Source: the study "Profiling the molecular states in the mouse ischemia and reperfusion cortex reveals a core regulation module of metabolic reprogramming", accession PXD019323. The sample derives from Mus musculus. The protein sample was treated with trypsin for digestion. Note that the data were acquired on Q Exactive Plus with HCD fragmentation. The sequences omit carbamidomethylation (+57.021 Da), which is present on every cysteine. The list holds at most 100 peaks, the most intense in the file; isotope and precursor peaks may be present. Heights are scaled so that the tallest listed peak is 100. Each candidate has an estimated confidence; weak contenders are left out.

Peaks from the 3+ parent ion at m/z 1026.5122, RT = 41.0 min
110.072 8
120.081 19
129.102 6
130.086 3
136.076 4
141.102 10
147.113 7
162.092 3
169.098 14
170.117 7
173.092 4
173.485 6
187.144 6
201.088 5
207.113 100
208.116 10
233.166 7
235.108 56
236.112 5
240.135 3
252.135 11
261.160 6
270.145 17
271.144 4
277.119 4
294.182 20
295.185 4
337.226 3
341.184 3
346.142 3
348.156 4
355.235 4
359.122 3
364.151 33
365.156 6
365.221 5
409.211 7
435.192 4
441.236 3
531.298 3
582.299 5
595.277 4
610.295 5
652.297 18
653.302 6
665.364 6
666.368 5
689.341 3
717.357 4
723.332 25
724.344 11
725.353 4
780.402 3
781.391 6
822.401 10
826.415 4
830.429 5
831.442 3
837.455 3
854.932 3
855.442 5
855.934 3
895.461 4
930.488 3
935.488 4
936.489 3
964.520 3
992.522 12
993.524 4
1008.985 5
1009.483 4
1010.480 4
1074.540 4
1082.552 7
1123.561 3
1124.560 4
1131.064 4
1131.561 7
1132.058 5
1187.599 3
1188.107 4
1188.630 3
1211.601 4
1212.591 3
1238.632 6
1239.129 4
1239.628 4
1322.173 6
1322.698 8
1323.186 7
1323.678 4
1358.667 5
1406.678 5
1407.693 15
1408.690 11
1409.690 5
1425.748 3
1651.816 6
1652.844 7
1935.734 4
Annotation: 147.113 -> y_1 +K, 294.182 -> y_2 +F, 409.211 -> y_3 +D, 595.277 -> y_5 +GE, 652.297 -> y_6 +G, 723.332 -> y_7 +A, 822.401 -> y_8 +V, 935.488 -> y_9 +L, 1082.552 -> y_10 +F, 1211.601 -> y_11 +E, 1425.748 -> y_12 +K(+86.04), 1651.816 -> y_14 +PE, 826.415 -> y_14^2, 1131.064 -> y_20^2, 1187.599 -> y_21^2 +I, 1322.173 -> y_24^2 +PAT, 235.108 -> b_2 +SF, 364.151 -> b_3 +E, 435.192 -> b_4 +A, 129.102 -> y_1-H2O, 130.086 -> y_1-NH3, 346.142 -> b_3-H2O, 207.113 -> a_2, 141.102 -> internal AP-CO, 169.098 -> internal AP, 173.092 -> internal AT, 201.088 -> internal EA, 233.166 -> internal FL-CO, 240.135 -> internal APA, 252.135 -> internal PAT-H2O, 261.160 -> internal FL, 270.145 -> internal PAT, 277.119 -> internal FE, 341.184 -> internal APAT, 348.156 -> internal FEA, 359.122 -> internal GGED, 441.236 -> internal PEK(+86.04), 830.429 -> internal PEK(+86.04)EFL, 110.072 -> immonium H, 120.081 -> immonium F, 208.116 -> a_2 iso1, 236.112 -> b_2 iso1, 295.185 -> y_2 iso1, 365.156 -> b_3 iso1, 653.302 -> y_6 iso1, 936.489 -> y_9 iso1, 1131.561 -> y_20^2 iso1, 1132.058 -> y_20^2 iso2, 1188.107 -> y_21^2 iso1
What it could be:
- SFEAPATINSASLHPEK(+86.04)EFLVAGGEDFK (fairly confident, 90%)
Mods: hydroxyisobutyrylation on K17; Precursor error: +3.8 ppm; Matched intensity: 67%; Cleavages seen: 17 of 27; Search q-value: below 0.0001; Protein match: Serine-threonine kinase receptor-associated protein (Strap, Q9Z1Z2); Protein positions: 219-246; Organism: Mus musculus; Precursor neutral mass: 3076.515 Da